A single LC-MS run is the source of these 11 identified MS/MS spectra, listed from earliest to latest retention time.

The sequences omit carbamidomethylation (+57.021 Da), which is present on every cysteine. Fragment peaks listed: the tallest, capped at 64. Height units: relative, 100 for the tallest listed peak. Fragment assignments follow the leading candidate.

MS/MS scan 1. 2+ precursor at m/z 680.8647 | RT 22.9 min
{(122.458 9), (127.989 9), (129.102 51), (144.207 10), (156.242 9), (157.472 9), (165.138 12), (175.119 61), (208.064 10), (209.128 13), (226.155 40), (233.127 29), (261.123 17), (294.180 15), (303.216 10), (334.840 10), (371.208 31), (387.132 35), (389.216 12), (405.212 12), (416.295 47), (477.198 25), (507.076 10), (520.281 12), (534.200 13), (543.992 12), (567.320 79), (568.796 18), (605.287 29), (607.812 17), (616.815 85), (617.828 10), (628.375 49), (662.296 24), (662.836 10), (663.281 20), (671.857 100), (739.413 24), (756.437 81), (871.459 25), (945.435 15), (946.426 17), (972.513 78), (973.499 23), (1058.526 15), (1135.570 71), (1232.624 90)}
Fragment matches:
m/z 175.119: y1
m/z 303.216: y2
m/z 416.295: y3
m/z 628.375: y5
m/z 756.437: y6
m/z 871.459: y7
m/z 972.513: y8
m/z 1135.570: y9
m/z 1232.624: y10
m/z 616.815: y10^2+
m/z 226.155: b2
m/z 389.216: b3
m/z 605.287: b5
m/z 945.435: b8
m/z 1058.526: b9
m/z 739.413: y6-17
m/z 607.812: y10-18^2+
m/z 209.128: b2-17
m/z 371.208: b3-18
m/z 671.857: precursor-18^2+
m/z 233.127: PY-28 internal
m/z 261.123: PY internal
m/z 477.198: PYTD internal
What it could be:
1. KPYTDQPDIKR 99%
Modifications: none
Formula: C60H97N17O19
Mass error: +0.1 ppm
Organism: Bacillus atrophaeus
Precursor neutral mass: 1359.715 Da

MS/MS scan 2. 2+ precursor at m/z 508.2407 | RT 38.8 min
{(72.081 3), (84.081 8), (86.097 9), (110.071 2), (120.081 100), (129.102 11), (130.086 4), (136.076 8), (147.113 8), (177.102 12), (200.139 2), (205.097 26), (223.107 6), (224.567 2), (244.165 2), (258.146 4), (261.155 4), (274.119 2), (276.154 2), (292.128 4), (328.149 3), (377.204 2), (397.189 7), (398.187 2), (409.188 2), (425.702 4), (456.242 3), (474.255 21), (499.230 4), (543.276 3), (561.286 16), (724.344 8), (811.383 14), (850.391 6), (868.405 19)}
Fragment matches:
m/z 147.113: y1
m/z 276.154: y2
m/z 377.204: y3
m/z 474.255: y4
m/z 561.286: y5
m/z 724.344: y6
m/z 811.383: y7
m/z 868.405: y8
m/z 205.097: b2
m/z 292.128: b3
m/z 129.102: y1-18
m/z 130.086: y1-17
m/z 258.146: y2-18
m/z 456.242: y4-18
m/z 543.276: y5-18
m/z 397.189: y7-18^2+
m/z 850.391: y8-18
m/z 425.702: y8-18^2+
m/z 274.119: b3-18
m/z 177.102: a2
m/z 499.230: precursor-18^2+
m/z 328.149: PTE internal
m/z 84.081: imm(K-17)
m/z 120.081: imm(F)
m/z 136.076: imm(Y)
What it could be:
1. FGSYSPTEK 99%
Modifications: none
Formula: C46H66N10O16
Mass error: +1.0 ppm
Organism: Bacillus atrophaeus
Precursor neutral mass: 1014.467 Da

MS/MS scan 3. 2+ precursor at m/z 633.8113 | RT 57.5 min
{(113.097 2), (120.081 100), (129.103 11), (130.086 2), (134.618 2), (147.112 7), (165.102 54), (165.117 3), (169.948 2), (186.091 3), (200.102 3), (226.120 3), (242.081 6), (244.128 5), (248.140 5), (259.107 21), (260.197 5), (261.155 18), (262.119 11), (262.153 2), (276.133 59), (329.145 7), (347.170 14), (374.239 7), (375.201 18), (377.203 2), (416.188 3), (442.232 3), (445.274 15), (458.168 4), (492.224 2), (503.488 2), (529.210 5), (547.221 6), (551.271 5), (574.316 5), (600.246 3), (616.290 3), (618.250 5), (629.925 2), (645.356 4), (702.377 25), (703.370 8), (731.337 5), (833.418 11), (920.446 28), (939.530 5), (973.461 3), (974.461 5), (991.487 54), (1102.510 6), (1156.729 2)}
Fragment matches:
m/z 147.112: y1
m/z 261.155: y2
m/z 374.239: y3
m/z 445.274: y4
m/z 574.316: y5
m/z 645.356: y6
m/z 702.377: y7
m/z 833.418: y8
m/z 920.446: y9
m/z 991.487: y10
m/z 276.133: b2
m/z 347.170: b3
m/z 129.103: y1-18
m/z 130.086: y1-17
m/z 244.128: y2-17
m/z 974.461: y10-17
m/z 551.271: y11-18^2+
m/z 259.107: b2-17
m/z 416.188: b4-18
m/z 248.140: a2
m/z 200.102: QA internal
m/z 329.145: GAEA internal
m/z 120.081: imm(F)
What it could be:
1. FQASMGAEAINK 99%
Modifications: none
Formula: C54H87N15O18S
Mass error: +0.5 ppm
Organism: Bacillus atrophaeus
Precursor neutral mass: 1265.608 Da

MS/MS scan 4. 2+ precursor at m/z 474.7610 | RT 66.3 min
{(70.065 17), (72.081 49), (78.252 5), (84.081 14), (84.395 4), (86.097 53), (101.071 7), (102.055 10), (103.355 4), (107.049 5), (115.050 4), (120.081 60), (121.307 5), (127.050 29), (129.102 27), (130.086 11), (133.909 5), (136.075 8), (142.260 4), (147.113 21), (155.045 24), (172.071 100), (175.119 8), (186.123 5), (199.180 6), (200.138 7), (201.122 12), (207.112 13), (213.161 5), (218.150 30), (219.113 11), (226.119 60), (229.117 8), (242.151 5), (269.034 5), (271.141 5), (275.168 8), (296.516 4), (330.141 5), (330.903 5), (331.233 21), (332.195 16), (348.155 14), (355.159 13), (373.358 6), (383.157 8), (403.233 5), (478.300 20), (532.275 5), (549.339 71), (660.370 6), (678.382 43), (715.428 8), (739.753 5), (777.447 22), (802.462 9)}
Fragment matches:
m/z 147.113: y1
m/z 218.150: y2
m/z 331.233: y3
m/z 478.300: y4
m/z 549.339: y5
m/z 678.382: y6
m/z 777.447: y7
m/z 172.071: b2
m/z 271.141: b3
m/z 129.102: y1-18
m/z 130.086: y1-17
m/z 200.138: y2-18
m/z 201.122: y2-17
m/z 660.370: y6-18
m/z 155.045: b2-17
m/z 383.157: b4-17
m/z 219.113: AF internal
m/z 229.117: VE internal
m/z 330.141: EAF-18 internal
m/z 332.195: AFL internal
m/z 348.155: EAF internal
m/z 403.233: AFLA internal
m/z 72.081: imm(V)
m/z 84.081: imm(K-17)
m/z 86.097: imm(L/I)
m/z 102.055: imm(E)
m/z 120.081: imm(F)
What it could be:
1. GNVEAFLAK 99%
Modifications: none
Formula: C43H69N11O13
Mass error: -0.2 ppm
Organism: Bacillus atrophaeus
Precursor neutral mass: 947.507 Da

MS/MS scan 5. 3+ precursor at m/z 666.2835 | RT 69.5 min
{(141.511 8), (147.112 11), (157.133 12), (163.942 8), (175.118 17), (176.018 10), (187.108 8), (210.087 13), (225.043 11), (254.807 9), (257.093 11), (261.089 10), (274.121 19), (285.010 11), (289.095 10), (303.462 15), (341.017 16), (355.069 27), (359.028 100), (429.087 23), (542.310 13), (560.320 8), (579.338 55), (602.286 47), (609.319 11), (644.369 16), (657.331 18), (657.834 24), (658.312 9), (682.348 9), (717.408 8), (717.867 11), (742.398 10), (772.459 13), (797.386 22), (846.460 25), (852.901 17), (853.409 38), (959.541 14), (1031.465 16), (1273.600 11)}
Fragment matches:
m/z 175.118: y1
m/z 579.338: y5
m/z 742.398: y6
m/z 1031.465: y8
m/z 1273.600: y10
What it could be:
1. DGTSTDM[Oxidation]IECEYPLGHR 90%
Modifications: oxidation on M7
Formula: C81H125N23O32S2
Mass error: -0.8 ppm
Organism: Bacillus atrophaeus
Precursor neutral mass: 1995.829 Da

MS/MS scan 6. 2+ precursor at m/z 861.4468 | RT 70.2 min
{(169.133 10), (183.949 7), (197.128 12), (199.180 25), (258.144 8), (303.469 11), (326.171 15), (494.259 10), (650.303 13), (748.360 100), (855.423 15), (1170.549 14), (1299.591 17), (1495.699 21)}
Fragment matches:
m/z 855.423: y7
m/z 1170.549: y9
m/z 1299.591: y10
m/z 650.303: y10^2+
m/z 1495.699: y12
m/z 748.360: y12^2+
m/z 258.144: y2-17
m/z 199.180: a2
m/z 169.133: PV-28 internal
m/z 197.128: PV internal
m/z 326.171: PVE internal
What it could be:
1. LIPVEWEHESQVQK 90%
Modifications: none
Formula: C78H120N20O24
Mass error: +0.4 ppm
Organism: Bacillus atrophaeus
Precursor neutral mass: 1720.879 Da

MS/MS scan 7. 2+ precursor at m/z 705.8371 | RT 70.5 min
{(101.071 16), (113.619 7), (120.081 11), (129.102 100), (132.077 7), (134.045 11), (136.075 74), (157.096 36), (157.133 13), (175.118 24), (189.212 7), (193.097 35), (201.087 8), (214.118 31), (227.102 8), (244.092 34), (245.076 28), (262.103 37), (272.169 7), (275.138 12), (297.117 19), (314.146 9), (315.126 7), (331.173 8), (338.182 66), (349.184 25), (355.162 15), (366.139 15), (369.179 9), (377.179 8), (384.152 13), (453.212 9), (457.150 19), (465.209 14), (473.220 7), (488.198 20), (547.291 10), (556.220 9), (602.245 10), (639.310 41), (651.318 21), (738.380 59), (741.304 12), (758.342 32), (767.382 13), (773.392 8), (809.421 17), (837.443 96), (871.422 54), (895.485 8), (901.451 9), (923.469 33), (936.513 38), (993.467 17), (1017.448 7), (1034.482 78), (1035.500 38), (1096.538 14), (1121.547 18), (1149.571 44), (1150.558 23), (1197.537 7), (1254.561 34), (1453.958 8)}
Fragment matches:
m/z 134.045: y1
m/z 262.103: y2
m/z 488.198: y4
m/z 602.245: y5
m/z 758.342: y6
m/z 871.422: y7
m/z 1034.482: y8
m/z 1197.537: y9
m/z 1254.561: y10
m/z 157.096: b2
m/z 214.118: b3
m/z 377.179: b4
m/z 809.421: b7
m/z 923.469: b8
m/z 1149.571: b10
m/z 639.310: b11^2+
m/z 244.092: y2-18
m/z 245.076: y2-17
m/z 741.304: y6-17
m/z 1017.448: y8-17
m/z 129.102: a2
m/z 349.184: a4
m/z 227.102: PE internal
m/z 355.162: PEQ internal
m/z 384.152: GYY internal
m/z 101.071: imm(Q)
m/z 136.075: imm(Y)
What it could be:
1. GVGYYLRNPEQD 99%
Modifications: none
Formula: C62H91N17O21
Mass error: +1.5 ppm
Organism: Bacillus atrophaeus
Precursor neutral mass: 1409.660 Da
Probable co-eluting peptide: EANCVVVSVDYR (2+, m/z 705.84): y1 175.118, b2 201.087, b3 315.126, y2 338.182, y7 837.443, y8 936.513, y9 1096.538

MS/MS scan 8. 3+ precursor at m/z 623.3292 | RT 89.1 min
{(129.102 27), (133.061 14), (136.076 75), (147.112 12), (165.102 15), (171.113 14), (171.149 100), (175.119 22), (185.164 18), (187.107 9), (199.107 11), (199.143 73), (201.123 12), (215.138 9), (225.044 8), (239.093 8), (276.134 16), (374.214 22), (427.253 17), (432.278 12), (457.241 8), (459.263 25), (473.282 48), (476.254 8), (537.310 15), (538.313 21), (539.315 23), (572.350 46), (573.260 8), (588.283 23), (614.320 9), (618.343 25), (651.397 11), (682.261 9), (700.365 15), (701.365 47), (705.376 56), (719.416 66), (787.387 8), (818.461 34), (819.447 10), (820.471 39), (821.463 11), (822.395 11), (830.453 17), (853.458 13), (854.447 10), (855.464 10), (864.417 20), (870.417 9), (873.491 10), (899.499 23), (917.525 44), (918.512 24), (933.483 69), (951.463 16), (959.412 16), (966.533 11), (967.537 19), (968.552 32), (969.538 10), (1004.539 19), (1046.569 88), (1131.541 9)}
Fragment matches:
m/z 175.119: y1
m/z 374.214: y3
m/z 473.282: y4
m/z 572.350: y5
m/z 719.416: y6
m/z 820.471: y7
m/z 917.525: y8
m/z 459.263: y8^2+
m/z 1004.539: y9
m/z 457.241: b4
m/z 588.283: b5
m/z 701.365: b6
m/z 864.417: b7
m/z 951.463: b8
m/z 899.499: y8-18
m/z 1131.541: b10-18
m/z 136.076: imm(Y)
What it could be:
1. KNVDMIYSPTFVVQAR 99%
Modifications: none
Formula: C84H134N22O24S
Mass error: -0.2 ppm
Organism: Bacillus atrophaeus
Precursor neutral mass: 1866.966 Da
Probable co-eluting peptide: VVLDISGEALTK (2+, m/z 622.86): y1 147.112, b2 199.143, b4 427.253, y4 432.278, y6 618.343, y7 705.376, y8 818.461, y9 933.483, y10 1046.569

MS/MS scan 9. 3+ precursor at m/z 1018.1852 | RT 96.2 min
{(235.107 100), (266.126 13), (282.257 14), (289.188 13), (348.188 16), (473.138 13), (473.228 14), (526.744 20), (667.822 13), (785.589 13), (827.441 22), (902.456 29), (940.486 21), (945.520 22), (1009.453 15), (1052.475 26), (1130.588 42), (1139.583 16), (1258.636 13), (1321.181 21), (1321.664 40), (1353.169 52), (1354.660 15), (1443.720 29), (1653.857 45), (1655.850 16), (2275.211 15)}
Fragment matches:
m/z 289.188: y3
m/z 945.520: y9
m/z 1130.588: y11
m/z 1258.636: y12
m/z 1443.720: y15
m/z 1653.857: y17
m/z 827.441: y17^2+
m/z 1139.583: y22^2+
m/z 1353.169: y26^2+
m/z 235.107: b2
m/z 348.188: b3
What it could be:
1. YALPNSEVM[Oxidation]IHQPLGGAQGQATEIEIAAK 90%
Modifications: oxidation on M9
Formula: C133H214N36O44S
Mass error: +0.1 ppm
Organism: Bacillus atrophaeus
Precursor neutral mass: 3051.534 Da

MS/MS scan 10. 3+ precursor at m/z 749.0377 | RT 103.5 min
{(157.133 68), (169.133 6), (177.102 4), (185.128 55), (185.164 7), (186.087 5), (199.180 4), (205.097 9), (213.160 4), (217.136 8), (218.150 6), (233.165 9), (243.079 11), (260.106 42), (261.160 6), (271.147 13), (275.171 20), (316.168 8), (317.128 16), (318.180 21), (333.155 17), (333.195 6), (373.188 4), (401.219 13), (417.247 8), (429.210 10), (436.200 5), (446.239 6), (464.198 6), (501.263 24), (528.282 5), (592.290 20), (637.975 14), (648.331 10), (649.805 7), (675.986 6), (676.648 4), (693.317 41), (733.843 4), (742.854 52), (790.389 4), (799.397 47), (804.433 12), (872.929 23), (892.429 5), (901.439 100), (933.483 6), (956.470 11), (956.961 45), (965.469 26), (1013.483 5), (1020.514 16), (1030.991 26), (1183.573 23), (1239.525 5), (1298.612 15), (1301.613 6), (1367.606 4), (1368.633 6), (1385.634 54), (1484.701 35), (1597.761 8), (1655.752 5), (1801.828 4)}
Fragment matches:
m/z 218.150: y2
m/z 275.171: y3
m/z 501.263: y5
m/z 648.331: y6
m/z 804.433: y7
m/z 933.483: y8
m/z 1020.514: y9
m/z 1183.573: y10
m/z 592.290: y10^2+
m/z 1298.612: y11
m/z 649.805: y11^2+
m/z 1385.634: y12
m/z 693.317: y12^2+
m/z 1484.701: y13
m/z 742.854: y13^2+
m/z 901.439: y16^2+
m/z 965.469: y17^2+
m/z 1030.991: y18^2+
m/z 185.128: b2
m/z 316.168: b3
m/z 1597.761: b14
m/z 872.929: b15^2+
m/z 1367.606: y12-18
m/z 733.843: y13-18^2+
m/z 892.429: y16-18^2+
m/z 956.470: y17-18^2+
m/z 956.961: y17-17^2+
m/z 790.389: b14-18^2+
m/z 157.133: a2
m/z 177.102: GF-28 internal
m/z 185.164: IV-28 internal
m/z 186.087: QG internal
m/z 205.097: GF internal
m/z 213.160: IV internal
m/z 233.165: FI-28 internal
m/z 260.106: MQ internal
m/z 261.160: FI internal
m/z 317.128: MQG internal
m/z 318.180: GFI internal
m/z 333.155: QGF internal
m/z 373.188: LMQ internal
m/z 417.247: GFIV internal
m/z 446.239: QGFI internal
m/z 464.198: MQGF internal
What it could be:
1. ALMQGFIVSDYSERFPEGAK 99%
Modifications: none
Formula: C101H153N25O31S
Mass error: +1.2 ppm
Organism: Bacillus atrophaeus
Precursor neutral mass: 2244.091 Da

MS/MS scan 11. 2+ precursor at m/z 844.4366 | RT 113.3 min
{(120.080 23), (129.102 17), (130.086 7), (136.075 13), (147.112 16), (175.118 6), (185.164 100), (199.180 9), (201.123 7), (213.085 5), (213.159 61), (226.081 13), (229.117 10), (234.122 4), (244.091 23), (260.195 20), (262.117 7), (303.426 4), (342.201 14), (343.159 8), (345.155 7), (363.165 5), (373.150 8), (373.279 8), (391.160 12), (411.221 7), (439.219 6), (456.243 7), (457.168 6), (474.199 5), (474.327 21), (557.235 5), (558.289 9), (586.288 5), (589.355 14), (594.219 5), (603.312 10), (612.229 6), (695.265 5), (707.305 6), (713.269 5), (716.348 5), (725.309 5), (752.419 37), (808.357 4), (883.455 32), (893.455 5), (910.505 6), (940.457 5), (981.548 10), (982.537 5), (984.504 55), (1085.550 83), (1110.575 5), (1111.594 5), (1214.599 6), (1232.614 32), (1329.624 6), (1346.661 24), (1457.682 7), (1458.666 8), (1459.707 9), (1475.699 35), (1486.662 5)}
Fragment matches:
m/z 147.112: y1
m/z 260.195: y2
m/z 373.279: y3
m/z 474.327: y4
m/z 589.355: y5
m/z 752.419: y6
m/z 883.455: y7
m/z 984.504: y8
m/z 1085.550: y9
m/z 1232.614: y10
m/z 1346.661: y11
m/z 1475.699: y12
m/z 213.159: b2
m/z 342.201: b3
m/z 456.243: b4
m/z 603.312: b5
m/z 129.102: y1-18
m/z 130.086: y1-17
m/z 1214.599: y10-18
m/z 1329.624: y11-17
m/z 1457.682: y12-18
m/z 1458.666: y12-17
m/z 439.219: b4-17
m/z 586.288: b5-17
m/z 185.164: a2
m/z 201.123: VE-28 internal
m/z 226.081: EN-18 internal
m/z 229.117: VE internal
m/z 234.122: NF-28 internal
m/z 244.091: EN internal
m/z 262.117: NF internal
m/z 343.159: VEN internal
m/z 345.155: NFT-18 internal
m/z 363.165: NFT internal
m/z 373.150: ENF-18 internal
m/z 391.160: ENF internal
m/z 120.080: imm(F)
m/z 136.075: imm(Y)
What it could be:
1. LVENFTTMYDTILK 99%
Modifications: none
Formula: C77H122N16O24S
Mass error: +2.8 ppm
Organism: Bacillus atrophaeus
Precursor neutral mass: 1686.859 Da

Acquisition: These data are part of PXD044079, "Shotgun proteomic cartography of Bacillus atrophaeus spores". Source organism: Bacillus atrophaeus ATCC 9372. Experimental condition: strain: ATCC 9372; material: spores; extract: SDS-PAGE single band, trypsin digest. Protease for the digest: trypsin. Mass spectrometer used: Q Exactive HF.